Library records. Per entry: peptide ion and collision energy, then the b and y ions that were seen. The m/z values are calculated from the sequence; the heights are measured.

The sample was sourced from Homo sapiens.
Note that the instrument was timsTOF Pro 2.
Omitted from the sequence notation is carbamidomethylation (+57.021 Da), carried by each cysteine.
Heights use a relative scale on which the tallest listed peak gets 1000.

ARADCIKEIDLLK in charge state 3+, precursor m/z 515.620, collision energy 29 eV
260.1969   259 <y2>
344.1658   201 <b6^2+>
373.2809   245 <y3>
414.2096   154 <b4>
429.7684   399 <y7^2+>
472.7346   833 <b8^2+>
488.3079   303 <y4>
529.2766   274 <b9^2+>
566.3257   292 <y9^2+>
574.2402   1000 <b5>
586.7900   313 <b10^2+>
601.3920   219 <y5>
643.3321   271 <b11^2+>
659.3578   399 <y11^2+>
687.3243   433 <b6>
699.8741   212 <b12^2+>
730.4345   501 <y6>
815.4193   274 <b7>
858.5295   251 <y7>
944.4619   214 <b8>
971.6136   219 <y8>
1057.5459   99 <b9>
1172.5729   300 <b10>

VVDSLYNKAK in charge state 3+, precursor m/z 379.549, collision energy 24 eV
314.1711   515 <b3>
460.2478   450 <b8^2+>
460.2878   281 <y4>
469.7507   1000 <y8^2+>
514.2871   632 <b5>
623.3511   745 <y5>
736.4352   364 <y6>
823.4672   156 <y7>
938.4942   632 <y8>

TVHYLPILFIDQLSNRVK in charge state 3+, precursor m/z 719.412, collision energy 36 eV
201.1234   433 <b2>
338.1823   610 <b3>
356.1949   560 <b6^2+>
402.2823   458 <y3>
412.7369   574 <b7^2+>
422.7536   1000 <y7^2+>
480.2671   516 <y8^2+>
501.2456   285 <b4>
516.3253   238 <y4>
536.8091   90 <y9^2+>
542.8131   585 <b9^2+>
603.3573   902 <y5>
610.3433   339 <y10^2+>
614.3297   339 <b5>
666.8853   285 <y11^2+>
711.3824   325 <b6>
716.4413   451 <y6>
720.8979   281 <b12^2+>
771.9537   671 <y13^2+>
824.4665   386 <b7>
828.4958   408 <y14^2+>
844.4999   440 <y7>
910.0275   274 <y15^2+>
937.5505   159 <b8>
956.0280   227 <b16^2+>
959.5269   791 <y8>
978.5569   119 <y16^2+>
1072.6110   462 <y9>
1084.6190   329 <b9>
1219.6793   83 <y10>
1312.7300   325 <b11>
1332.7634   300 <y11>
1445.8475   119 <y12>
1542.9003   162 <y13>

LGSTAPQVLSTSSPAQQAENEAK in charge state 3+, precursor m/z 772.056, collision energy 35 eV
258.1448   584 <b3>
395.1905   543 <y7^2+>
430.2296   682 <b5>
459.2198   520 <y8^2+>
543.2647   815 <y10^2+>
586.7808   902 <y11^2+>
590.2780   694 <y5>
630.2968   613 <y12^2+>
655.3409   515 <b7>
661.3151   526 <y6>
680.8206   642 <y13^2+>
724.3366   705 <y14^2+>
754.4094   312 <b8>
780.8787   821 <y15^2+>
789.3737   387 <y7>
830.4128   382 <y16^2+>
867.4935   370 <b9>
917.4323   1000 <y8>
942.9685   619 <y18^2+>
954.5255   364 <b10>
988.4694   526 <y9>
1085.5222   699 <y10>
1172.5542   376 <y11>
1229.6372   480 <b13>
1360.6339   156 <y13>
1447.6659   468 <y14>

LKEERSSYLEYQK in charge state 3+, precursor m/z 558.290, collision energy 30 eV
242.1863   190 <b2>
275.1714   285 <y2>
372.2060   233 <b6^2+>
438.2347   354 <y3>
497.2536   218 <b8^2+>
553.7957   264 <b9^2+>
567.2773   162 <y4>
587.2986   130 <y9^2+>
618.3170   142 <b10^2+>
651.8199   212 <y10^2+>
656.3726   59 <b5>
680.3614   214 <y5>
699.8486   297 <b11^2+>
716.3412   1000 <y11^2+>
763.8779   149 <b12^2+>
780.3887   230 <y12^2+>
830.4366   171 <b7>
930.4567   114 <y7>
993.5000   166 <b8>
1017.4888   135 <y8>
1106.5841   95 <b9>
1173.5898   21 <y9>
1235.6266   88 <b10>
1398.6899   114 <b11>